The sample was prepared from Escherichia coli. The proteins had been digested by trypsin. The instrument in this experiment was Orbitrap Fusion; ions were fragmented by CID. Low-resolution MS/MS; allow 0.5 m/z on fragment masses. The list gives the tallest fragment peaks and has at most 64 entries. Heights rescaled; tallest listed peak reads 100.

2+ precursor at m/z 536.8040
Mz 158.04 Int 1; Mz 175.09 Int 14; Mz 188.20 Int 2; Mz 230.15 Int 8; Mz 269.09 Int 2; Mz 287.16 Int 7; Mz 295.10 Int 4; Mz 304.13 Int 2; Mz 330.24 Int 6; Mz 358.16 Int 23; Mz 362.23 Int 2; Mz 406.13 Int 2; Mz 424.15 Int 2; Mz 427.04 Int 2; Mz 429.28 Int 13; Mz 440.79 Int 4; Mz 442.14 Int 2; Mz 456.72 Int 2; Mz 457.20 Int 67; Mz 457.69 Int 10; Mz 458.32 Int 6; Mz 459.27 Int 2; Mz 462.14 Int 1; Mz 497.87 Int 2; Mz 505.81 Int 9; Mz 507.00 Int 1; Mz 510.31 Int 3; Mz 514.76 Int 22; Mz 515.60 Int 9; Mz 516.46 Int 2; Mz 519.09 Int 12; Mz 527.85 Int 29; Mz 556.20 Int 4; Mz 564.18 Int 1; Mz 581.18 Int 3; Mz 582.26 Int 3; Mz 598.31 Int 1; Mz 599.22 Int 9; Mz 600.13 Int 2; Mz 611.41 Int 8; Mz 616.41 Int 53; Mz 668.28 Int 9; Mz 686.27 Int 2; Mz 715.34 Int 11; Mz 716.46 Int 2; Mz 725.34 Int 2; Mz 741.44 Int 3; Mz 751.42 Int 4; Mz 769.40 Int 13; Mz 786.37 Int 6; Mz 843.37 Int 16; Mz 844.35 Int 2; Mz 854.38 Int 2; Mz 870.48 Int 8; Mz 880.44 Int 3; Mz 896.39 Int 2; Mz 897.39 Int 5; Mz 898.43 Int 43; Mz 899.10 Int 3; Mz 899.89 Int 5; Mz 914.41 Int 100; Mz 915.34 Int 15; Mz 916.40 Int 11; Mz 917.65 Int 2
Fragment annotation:
175.09  y1
287.16  b1
304.13  y2
330.24  a2
358.16  b2
429.28  a3
457.20  b3
519.09  y5
527.85  prec-H2O 2+
599.22  y6-NH3
600.13  y6-NH3 M+1
611.41  b5
616.41  y6
668.28  b6
715.34  y7
716.46  y7 M+1
741.44  a7
751.42  b7-H2O
769.40  b7
786.37  y8
870.48  a8
880.44  b8-H2O
898.43  b8
Top hit: (tmt)-GAVPGGTER
Probability correct: 0.99
Mods: a TMT 6/10/11-plex tag on the N-terminus
Chemical formula: C42[13C]4H78N13[15N]O15
Theoretical neutral mass: 1071.5876 Da
Mass error: +5.5 ppm
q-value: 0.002
Precursor neutral mass: 1071.593 Da
Specificity: one end was not made by the enzyme